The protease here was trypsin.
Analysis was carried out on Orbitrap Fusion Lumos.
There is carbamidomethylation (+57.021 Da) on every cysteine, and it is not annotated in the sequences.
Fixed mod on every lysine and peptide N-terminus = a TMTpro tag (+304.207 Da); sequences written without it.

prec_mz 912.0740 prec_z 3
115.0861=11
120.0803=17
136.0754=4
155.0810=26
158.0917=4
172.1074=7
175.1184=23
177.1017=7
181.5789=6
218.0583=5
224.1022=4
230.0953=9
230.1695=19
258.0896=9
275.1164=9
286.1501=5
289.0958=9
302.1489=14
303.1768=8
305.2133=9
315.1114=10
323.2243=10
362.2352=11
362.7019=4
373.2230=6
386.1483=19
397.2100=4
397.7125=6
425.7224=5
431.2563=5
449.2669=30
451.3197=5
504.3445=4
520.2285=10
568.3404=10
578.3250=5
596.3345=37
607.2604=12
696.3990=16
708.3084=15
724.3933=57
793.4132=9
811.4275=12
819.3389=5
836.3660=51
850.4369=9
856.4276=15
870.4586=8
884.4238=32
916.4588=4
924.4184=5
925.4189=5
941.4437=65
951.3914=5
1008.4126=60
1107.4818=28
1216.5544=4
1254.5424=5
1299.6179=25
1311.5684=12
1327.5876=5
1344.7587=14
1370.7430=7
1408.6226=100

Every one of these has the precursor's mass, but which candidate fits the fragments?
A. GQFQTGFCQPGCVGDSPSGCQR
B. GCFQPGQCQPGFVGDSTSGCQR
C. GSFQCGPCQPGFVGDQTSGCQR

GSFQCGPCQPGFVGDQTSGCQR, candidate C.

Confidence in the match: 99%
Ion assignments: 120.0803 imm. F, 155.0810 internal GP, 158.0917 y1-NH3, 175.1184 y1, 218.0583 internal CG, 230.0953 internal PC-CO, 258.0896 internal PC, 286.1501 y2-NH3, 289.0958 internal QC, 302.1489 internal PGF, 303.1768 y2, 305.2133 tag ion, 315.1114 internal CGP, 362.2352 b1, 386.1483 internal PCQ, 431.2563 b2-H2O, 449.2669 b2, 520.2285 y4, 568.3404 a3, 578.3250 b3-H2O, 596.3345 b3, 607.2604 y5, 696.3990 a4, 708.3084 y6, 724.3933 b4, 819.3389 y7-NH3, 836.3660 y7, 856.4276 a5, 884.4238 b5, 924.4184 b6-NH3, 925.4189 b6-NH3 13C, 941.4437 b6, 951.3914 y8, 1008.4126 y9, 1107.4818 y10, 1254.5424 y11, 1311.5684 y12, 1408.6226 y13